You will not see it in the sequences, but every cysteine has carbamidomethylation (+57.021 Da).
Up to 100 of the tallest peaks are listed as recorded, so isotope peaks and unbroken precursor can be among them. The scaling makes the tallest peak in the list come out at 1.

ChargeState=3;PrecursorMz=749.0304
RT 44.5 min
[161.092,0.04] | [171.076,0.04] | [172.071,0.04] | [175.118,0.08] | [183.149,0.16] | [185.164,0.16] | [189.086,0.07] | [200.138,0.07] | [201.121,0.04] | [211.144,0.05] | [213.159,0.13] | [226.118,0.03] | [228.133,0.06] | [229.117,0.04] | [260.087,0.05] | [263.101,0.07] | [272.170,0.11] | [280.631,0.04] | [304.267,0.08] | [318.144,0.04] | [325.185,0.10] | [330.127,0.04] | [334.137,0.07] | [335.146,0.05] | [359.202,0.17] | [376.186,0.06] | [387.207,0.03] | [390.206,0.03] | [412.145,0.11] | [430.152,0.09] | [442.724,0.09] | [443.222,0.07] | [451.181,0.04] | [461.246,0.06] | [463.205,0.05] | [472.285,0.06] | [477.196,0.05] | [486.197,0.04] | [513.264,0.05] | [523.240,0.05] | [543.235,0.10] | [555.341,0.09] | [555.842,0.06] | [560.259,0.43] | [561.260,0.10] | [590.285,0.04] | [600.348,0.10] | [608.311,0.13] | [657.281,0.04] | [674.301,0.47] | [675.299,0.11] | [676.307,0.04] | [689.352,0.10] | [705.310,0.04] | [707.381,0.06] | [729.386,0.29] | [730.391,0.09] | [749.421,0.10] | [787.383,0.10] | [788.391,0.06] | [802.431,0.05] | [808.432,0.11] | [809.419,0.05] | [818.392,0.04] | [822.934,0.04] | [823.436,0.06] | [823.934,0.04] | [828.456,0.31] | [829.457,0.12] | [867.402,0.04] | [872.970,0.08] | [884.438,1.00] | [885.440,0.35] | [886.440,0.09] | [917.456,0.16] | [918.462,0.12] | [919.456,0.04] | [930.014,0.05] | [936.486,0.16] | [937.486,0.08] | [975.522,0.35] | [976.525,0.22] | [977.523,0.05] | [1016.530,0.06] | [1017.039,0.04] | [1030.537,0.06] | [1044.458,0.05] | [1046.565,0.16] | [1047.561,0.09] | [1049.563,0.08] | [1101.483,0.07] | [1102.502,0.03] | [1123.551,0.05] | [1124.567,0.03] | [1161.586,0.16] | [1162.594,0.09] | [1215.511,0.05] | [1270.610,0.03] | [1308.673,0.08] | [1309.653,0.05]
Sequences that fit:
1. VLAEEFLDINGCPINPQCR, almost certain, 99%
Mods: only the fixed ones | Elemental formula: C96H153N27O31S2 | Theoretical neutral mass: 2244.0667 Da | Share of listed intensity explained: 44% | Organism: Toxoplasma gondii
Marked peaks:
mz,ion
175.118,y1
185.164,a2
213.159,b2
280.631,y4²⁺
325.185,internal-PIN
330.127,internal-AEE
335.146,y2
376.186,internal-FLD
442.724,y7²⁺
443.222,y7²⁺ isotope
463.205,y3
477.196,internal-AEEF
543.235,y4-NH3
560.259,y4
561.260,y4 isotope
657.281,y5-NH3
674.301,y5
675.299,y5 isotope
676.307,y5 2nd isotope
689.352,b6
787.383,y6
788.391,y6 isotope
802.431,b7
867.402,y7-NH3
884.438,y7
885.440,y7 isotope
886.440,y7 2nd isotope
917.456,b8
918.462,b8 isotope
1030.537,b9
1044.458,y8
1101.483,y9

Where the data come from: The sample derives from Toxoplasma gondii GT1. The study characterises Daughter Cell Scaffold proteins (DCS1, DCS2, PP2A-B2/DCS3) needed for cytokinetic abscission in Toxoplasma gondii tachyzoites. HA-tagged auxin-degradable strains and the parental Tir1 strain were used in anti-HA co-immunoprecipitations, with input and bound fractions analysed by mass spectrometry to find interacting partners. For digestion, trypsin was used. Instrument = Q Exactive.